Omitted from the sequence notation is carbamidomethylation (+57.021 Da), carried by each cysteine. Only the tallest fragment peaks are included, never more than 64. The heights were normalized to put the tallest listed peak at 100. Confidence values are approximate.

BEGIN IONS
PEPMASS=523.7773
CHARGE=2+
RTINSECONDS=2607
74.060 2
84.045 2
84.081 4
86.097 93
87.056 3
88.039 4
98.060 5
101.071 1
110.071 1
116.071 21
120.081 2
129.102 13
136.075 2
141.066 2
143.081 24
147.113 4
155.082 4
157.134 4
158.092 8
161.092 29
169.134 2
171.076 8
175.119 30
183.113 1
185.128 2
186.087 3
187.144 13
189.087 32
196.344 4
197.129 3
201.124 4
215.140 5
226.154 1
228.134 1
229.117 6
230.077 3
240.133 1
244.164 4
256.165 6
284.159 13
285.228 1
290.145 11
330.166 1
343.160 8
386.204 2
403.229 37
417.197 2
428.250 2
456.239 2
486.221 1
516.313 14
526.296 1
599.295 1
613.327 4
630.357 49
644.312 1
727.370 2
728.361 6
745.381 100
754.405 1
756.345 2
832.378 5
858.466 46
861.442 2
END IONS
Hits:
#1 STIDNILDR (0.99)
Modifications: none
Formula: C43H75N13O17
Bond coverage: 7 of 8
Organism: Sordaria macrospora
Cleavage: one end was not made by the enzyme
Stretches of unproven order: S1-T2
Matched peaks:
immonium T: 74.06
immonium L/I: 86.10
immonium N: 87.06
immonium D: 88.04
y1-NH3: 158.09
a2: 161.09
b2-H2O: 171.08
y1: 175.12
internal TI-CO: 187.14
b2: 189.09
internal TI-H2O: 197.13
internal ID-CO: 201.12
internal TI: 215.14
internal NI: 228.13
internal ID: 229.12
internal DN: 230.08
b3-H2O: 284.16
y2: 290.15
internal TID: 330.17
internal IDN: 343.16
y3-NH3: 386.20
y3: 403.23
b4: 417.20
y4: 516.31
y5-NH3: 613.33
y5: 630.36
y6-H2O: 727.37
y6-NH3: 728.36
y6: 745.38
y7: 858.47

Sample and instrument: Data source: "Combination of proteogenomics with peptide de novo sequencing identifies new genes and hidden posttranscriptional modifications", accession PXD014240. The specimen is from Sordaria macrospora. Sample conditions: strain: R19027 (wild type); genotype: wild type; genome: PRJNA391581; material: mycelium; time: 7 days; medium: BMM liquid medium; method: trypsin digestion, pH 8. Enzyme used for proteolysis: trypsin.